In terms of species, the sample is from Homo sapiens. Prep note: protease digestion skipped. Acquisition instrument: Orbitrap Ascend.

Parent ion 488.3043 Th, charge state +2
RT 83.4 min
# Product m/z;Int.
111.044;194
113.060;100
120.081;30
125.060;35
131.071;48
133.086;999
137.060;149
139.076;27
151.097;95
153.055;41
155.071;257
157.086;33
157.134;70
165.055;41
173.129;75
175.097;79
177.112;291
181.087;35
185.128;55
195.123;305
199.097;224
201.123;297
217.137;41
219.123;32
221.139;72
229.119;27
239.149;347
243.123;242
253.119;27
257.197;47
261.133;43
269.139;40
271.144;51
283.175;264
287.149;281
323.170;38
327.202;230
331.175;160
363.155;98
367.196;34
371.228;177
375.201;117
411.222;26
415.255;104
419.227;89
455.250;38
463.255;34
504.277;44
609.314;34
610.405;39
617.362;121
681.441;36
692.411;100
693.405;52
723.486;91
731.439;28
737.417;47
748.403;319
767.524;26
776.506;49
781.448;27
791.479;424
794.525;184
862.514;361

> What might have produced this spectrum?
{"IAVLRGLAY": "99%"}

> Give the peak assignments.
| m/z | ion |
|---|---|
| 791.479 | y(7)+ |
| 862.514 | y(8)+ |
| 794.525 | b(8)+ |
| 692.411 | y(6)+ |
| 723.486 | b(7)+ |
| 157.134 | a(2)+ |
| 185.128 | b(2)+ |
| 610.405 | b(6)+ |
| 253.119 | y(2)+ |

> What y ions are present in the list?
y2, y6, y7 and y8.

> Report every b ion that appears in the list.
b2, b6, b7 and b8.